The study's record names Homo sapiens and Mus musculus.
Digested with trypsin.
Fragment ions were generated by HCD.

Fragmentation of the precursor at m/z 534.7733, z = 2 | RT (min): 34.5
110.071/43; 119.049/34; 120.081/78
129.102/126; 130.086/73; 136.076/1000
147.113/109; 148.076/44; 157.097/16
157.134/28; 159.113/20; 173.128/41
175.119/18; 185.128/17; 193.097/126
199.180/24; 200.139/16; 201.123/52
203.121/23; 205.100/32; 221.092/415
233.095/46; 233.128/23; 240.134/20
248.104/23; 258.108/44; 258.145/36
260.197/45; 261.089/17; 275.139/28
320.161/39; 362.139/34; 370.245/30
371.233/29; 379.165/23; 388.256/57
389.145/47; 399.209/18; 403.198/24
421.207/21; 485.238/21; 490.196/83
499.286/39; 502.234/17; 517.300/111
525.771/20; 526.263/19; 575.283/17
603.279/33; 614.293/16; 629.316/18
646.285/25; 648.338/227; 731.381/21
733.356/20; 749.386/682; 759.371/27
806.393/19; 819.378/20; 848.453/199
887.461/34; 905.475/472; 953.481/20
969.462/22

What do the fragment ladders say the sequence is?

Precursor neutral mass is 1067.532 Da (m/z 534.7733, charge state 2+).

y series, reading in from the C-terminus, initial value water plus a proton (19.018):
y1 147.113: +128.095 = K
y2 260.197: +113.084 = L/I
y3 388.256: +128.059 = Q
y4 517.300: +129.044 = E
y5 648.338: +131.038 = M
y6 749.386: +101.048 = T
y7 848.453: +99.067 = V
y8 905.475: +57.022 = G
What is left from the last y ion to MH+: 163.06 = Y

b series (read from the N-terminus; start 1.007, a proton):
b2 221.092: +220.085 = a gap that could be G + Y
b3 320.161: +99.069 = V
b4 421.207: +101.046 = T

The matched sequence, YGVTMEQIK, has a theoretical mass of 1067.532 Da. The masses do not tell L from I, so that choice is not read from the ladders.

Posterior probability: 99%
Annotated peaks: 129.102 y1-H2O; 130.086 y1-NH3; 136.076 Y immonium; 147.113 y1; 157.097 int(GV); 173.128 int(VT-CO); 193.097 a2; 201.123 int(VT); 205.100 int(TM-CO); 221.092 b2; 233.095 int(TM); 240.134 int(GVT-H2O); 258.108 int(EQ); 258.145 int(GVT); 260.197 y2; 261.089 int(ME); 320.161 b3; 362.139 int(TME); 370.245 y3-H2O; 371.233 y3-NH3; 388.256 y3; 403.198 b4-H2O; 421.207 b4; 490.196 int(TMEQ); 499.286 y4-H2O; 502.234 int(MEQI); 517.300 y4; 525.771 precursor-H2O^2; 526.263 precursor-NH3^2; 648.338 y5; 731.381 y6-H2O; 749.386 y6; 848.453 y7; 887.461 y8-H2O; 905.475 y8